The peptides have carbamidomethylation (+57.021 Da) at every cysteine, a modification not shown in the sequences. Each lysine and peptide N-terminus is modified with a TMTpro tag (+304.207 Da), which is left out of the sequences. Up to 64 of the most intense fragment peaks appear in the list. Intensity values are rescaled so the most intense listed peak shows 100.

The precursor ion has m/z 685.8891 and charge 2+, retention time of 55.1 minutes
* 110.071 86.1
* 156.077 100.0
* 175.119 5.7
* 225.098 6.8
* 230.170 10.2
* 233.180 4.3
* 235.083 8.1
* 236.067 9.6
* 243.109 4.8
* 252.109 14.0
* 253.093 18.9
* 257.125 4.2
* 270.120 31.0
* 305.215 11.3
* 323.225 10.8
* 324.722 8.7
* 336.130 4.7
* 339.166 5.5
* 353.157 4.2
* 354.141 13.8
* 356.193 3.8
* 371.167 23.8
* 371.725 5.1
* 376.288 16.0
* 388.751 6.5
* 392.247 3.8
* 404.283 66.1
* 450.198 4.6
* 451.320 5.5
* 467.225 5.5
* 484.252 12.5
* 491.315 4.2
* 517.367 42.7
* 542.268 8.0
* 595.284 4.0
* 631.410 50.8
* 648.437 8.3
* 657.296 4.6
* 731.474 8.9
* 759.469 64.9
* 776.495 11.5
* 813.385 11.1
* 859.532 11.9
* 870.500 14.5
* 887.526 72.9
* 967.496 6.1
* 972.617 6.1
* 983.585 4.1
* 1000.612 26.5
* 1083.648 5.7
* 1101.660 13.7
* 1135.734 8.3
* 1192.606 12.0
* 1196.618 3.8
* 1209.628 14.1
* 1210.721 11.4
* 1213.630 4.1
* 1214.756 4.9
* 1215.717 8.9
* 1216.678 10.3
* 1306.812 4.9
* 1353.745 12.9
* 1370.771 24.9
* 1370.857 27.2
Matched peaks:
y1 +H	156.077
y2 +N	270.120
y3 +T	371.167
y4 +L	484.252
y8	967.496
b1 +V	404.283
b2 +L	517.367
b3 +N	631.410
b4 +Q	759.469
b5 +Q	887.526
b6 +L	1000.612
b7 +T	1101.660
y2-H2O	252.109
y2-NH3	253.093
y3-H2O	353.157
y3-NH3	354.141
y4-NH3	467.225
y5-NH3	595.284
b5-NH3	870.500
b6-NH3	983.585
b7-H2O	1083.648
a1	376.288
a4	731.474
a5	859.532
a6	972.617
parent	1370.771
int(NQ)	243.109
int(QQ)	257.125
int(LNQ)	356.193
imm H	110.071
intact tag	305.215
Putative peptide: VLNQQLTNH 99%
Error: -0.1 ppm
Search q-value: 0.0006
Peptide ends: one end was not made by the enzyme
Order not shown by the fragments: none

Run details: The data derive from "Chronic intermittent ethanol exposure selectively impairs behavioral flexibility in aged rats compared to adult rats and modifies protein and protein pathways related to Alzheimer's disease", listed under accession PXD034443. The biological material was derived from Rattus norvegicus. Recorded for this sample: material: hippocampus; time: young adult (8 weeks old at start); tmt mix: ethanol gavage and water gavage rats; fraction: 4. Cleaved with trypsin. Data acquired on Q Exactive HF.